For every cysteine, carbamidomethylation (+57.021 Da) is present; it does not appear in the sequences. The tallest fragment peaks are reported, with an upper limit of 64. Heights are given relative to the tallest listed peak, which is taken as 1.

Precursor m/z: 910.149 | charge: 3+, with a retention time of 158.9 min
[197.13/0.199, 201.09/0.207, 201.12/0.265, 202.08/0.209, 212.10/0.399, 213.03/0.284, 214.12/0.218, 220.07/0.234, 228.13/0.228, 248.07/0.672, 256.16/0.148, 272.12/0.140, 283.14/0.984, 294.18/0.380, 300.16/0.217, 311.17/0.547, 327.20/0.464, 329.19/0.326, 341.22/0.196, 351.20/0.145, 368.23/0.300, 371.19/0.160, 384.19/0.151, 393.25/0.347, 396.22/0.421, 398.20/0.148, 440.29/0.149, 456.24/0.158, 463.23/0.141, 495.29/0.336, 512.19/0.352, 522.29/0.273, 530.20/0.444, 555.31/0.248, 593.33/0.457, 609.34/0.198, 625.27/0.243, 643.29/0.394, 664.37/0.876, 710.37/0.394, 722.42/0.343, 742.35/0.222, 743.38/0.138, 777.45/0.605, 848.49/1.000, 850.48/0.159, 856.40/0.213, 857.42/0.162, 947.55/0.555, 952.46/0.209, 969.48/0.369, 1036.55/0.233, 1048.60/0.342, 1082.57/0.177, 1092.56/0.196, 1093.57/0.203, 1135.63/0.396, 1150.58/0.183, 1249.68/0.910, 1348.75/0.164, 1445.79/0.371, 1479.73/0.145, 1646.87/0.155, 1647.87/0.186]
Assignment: SCPNAIVNLISNPVNSTVAIAAEVFK 0.99
Modifications: only the fixed ones
Calculated monoisotopic mass: 2727.4266 Da
Explained intensity: 80%
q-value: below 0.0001
Stretches of unproven order: S1-C2, P3-A5, S11-N12, F25-K26
What each peak is: y2 at 294.18, y3 at 393.25, y3++ at 197.13, y4 at 522.29, y5 at 593.33, y6 at 664.37, y7 at 777.45, y8 at 848.49, y9 at 947.55, y10 at 1048.60, y11 at 1135.63, y12 at 1249.68, y13 at 1348.75, y14 at 1445.79, y16 at 1646.87, b2 at 248.07, b5 at 530.20, b6 at 643.29, b7 at 742.35, b8 at 856.40, b9 at 969.48, b10 at 1082.57, b5-H2O at 512.19, b9-NH3 at 952.46, a2 at 220.07, internal AE at 201.09, internal IS at 201.12, internal SN at 202.08, internal PN at 212.10, internal VN at 214.12, internal NL at 228.13, internal AIA at 256.16, internal AAE at 272.12, internal PNA at 283.14, internal AEV at 300.16, internal NPV at 311.17, internal IVN at 327.20, internal NLI at 341.22, internal AAEV at 371.19, internal PNAI at 396.22, internal SNPV at 398.20, internal IVNL at 440.29, internal PNAIV at 495.29, internal PNAIVN at 609.34, y16 13C at 1647.87

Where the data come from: Source organism: Glycine max. Sample details: material: leaf; setting: growth chamber, vermiculite; time: 28 days after planting. Proteins were proteolysed with trypsin. Note that the instrument was Q Exactive HF.